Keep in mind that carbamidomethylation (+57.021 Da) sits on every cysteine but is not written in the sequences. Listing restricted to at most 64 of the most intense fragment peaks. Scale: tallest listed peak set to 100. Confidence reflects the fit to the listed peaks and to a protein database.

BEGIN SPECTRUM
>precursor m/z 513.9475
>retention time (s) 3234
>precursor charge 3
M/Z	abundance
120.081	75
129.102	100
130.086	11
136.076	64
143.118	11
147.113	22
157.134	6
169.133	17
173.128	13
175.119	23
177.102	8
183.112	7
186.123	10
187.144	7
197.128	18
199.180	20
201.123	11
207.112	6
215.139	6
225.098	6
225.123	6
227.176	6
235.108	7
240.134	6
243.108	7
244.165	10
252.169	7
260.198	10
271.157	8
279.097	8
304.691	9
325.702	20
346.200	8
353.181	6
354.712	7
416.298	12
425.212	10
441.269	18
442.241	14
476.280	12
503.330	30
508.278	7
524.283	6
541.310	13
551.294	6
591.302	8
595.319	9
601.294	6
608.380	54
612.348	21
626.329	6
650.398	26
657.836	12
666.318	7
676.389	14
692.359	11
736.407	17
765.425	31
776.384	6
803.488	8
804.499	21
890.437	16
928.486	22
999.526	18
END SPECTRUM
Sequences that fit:
1. KANQVAYDFSLKR: very strong
Formula: C69H110N20O20
Theoretical neutral mass: 1538.8205 Da
Measured neutral mass: 1538.821 Da
Order not shown by the fragments: K1-Q4, L11-K12
Fragment ions: 120.08 is F immonium | 136.08 is Y immonium | 173.13 is SL-CO internal | 175.12 is y1 | 183.11 is b2-NH3 | 201.12 is SL internal | 207.11 is AY-CO internal | 235.11 is AY internal | 243.11 is NQ internal | 252.17 is y4++ | 271.16 is b5++ | 279.10 is YD internal | 325.70 is y5++ | 416.30 is y3 | 425.21 is b4-NH3 | 442.24 is b4 | 503.33 is y4 | 524.28 is b5-NH3 | 541.31 is b5 | 595.32 is b6-NH3 | 612.35 is b6 | 650.40 is y5 | 765.43 is y6 | 890.44 is b8 | 928.49 is y7 | 999.53 is y8

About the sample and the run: Enzymatic digestion was performed using trypsin. Fragmentation was done with HCD.